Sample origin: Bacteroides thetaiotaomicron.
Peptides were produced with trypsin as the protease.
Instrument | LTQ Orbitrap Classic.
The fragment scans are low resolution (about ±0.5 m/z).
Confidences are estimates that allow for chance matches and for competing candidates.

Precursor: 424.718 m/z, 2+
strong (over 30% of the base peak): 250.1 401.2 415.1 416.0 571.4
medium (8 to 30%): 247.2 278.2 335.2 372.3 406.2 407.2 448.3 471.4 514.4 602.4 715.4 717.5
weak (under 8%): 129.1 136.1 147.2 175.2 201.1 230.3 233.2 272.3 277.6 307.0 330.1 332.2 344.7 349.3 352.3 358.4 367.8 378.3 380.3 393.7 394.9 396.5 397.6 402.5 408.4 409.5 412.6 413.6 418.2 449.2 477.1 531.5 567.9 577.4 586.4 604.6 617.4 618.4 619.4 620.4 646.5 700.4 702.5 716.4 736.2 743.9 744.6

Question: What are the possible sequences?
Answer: NYGIEPR
Posterior probability: 99%

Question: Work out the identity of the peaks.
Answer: 175.2 -> y1; 272.3 -> y2; 401.2 -> y3; 514.4 -> y4; 571.4 -> y5; 278.2 -> b2; 335.2 -> b3; 448.3 -> b4; 577.4 -> b5; 717.5 -> y6-NH3; 250.1 -> a2; 416.0 -> parent-H2O 2+; 136.1 -> immonium Y; 449.2 -> b4 M+1